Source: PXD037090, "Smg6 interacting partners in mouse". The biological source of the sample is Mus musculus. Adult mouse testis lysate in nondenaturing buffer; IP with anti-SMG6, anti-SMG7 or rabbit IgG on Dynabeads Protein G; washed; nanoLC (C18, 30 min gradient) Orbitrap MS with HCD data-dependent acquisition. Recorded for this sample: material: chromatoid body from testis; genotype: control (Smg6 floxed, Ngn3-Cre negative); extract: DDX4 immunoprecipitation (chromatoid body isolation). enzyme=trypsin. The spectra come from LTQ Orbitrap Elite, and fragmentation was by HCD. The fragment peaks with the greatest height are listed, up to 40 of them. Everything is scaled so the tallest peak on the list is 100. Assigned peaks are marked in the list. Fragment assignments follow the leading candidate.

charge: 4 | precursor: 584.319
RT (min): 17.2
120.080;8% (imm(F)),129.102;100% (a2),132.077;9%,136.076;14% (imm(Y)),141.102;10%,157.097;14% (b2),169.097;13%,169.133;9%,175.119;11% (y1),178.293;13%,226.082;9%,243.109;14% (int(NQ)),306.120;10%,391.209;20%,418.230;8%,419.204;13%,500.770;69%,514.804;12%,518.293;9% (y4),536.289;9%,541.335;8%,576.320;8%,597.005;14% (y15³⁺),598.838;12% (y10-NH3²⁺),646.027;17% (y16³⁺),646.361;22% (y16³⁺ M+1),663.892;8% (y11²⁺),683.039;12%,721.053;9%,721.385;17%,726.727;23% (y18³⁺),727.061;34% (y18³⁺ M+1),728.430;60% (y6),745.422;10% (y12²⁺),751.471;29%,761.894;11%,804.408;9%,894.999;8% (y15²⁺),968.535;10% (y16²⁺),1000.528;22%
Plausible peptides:
1. GVNQFGNKYIQQTKPLTLER 0.90
Calculated mass: 2333.2492 Da | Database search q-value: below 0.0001 | Protein's organism: Mus musculus | Residues whose order the peaks leave open: G1-V2, N3-Q4, G6-K8, I10-K14, P15-L16, T17-E19